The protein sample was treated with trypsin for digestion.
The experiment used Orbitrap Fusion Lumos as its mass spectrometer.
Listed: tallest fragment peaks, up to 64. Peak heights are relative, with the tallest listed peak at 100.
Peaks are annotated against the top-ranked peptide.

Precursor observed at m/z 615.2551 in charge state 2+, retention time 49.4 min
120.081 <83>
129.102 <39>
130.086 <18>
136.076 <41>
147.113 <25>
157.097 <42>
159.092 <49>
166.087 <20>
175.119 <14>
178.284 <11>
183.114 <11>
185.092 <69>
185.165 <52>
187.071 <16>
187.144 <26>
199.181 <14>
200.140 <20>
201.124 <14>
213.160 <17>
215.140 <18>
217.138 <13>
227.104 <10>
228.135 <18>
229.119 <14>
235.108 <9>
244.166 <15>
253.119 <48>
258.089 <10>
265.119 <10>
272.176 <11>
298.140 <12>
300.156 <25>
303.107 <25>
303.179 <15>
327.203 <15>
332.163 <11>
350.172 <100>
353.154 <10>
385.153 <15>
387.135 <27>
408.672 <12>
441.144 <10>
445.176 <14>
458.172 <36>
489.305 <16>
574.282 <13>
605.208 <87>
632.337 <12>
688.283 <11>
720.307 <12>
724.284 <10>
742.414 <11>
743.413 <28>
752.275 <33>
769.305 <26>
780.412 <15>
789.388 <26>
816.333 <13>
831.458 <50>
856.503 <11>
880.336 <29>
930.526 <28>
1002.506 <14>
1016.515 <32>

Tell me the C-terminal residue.
Phenylalanine [F].

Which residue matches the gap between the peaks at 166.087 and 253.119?
For a gap of 87.032, the match is serine (S), with residue mass 87.032.

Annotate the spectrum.
- Imm-F, 120.081
- y1, 166.087
- y2-18, 235.108
- y2, 253.119
- b2, 258.089
- int. PEA, 298.140
- y3-18, 332.163
- y3, 350.172
- b3, 387.135
- int. PEAM[Oxidation], 445.176
- b4, 458.172
- b5, 605.208
- int. PEAM[Oxidation]FQ, 720.307
- a6, 724.284
- b6, 752.275
- b7-64, 816.333
- b7, 880.336

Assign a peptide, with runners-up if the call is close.
C[Carbamidomethyl]PEAM[Oxidation]FQPSF, 99%

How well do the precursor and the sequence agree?
That is an error of +5.2 ppm, since the calculated m/z is 615.2519.

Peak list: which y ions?
y1, y2 and y3.

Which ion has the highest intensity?
Ion: y3. m/z: 350.172. Corresponds to the last 3 residues (PSF), charge 1+.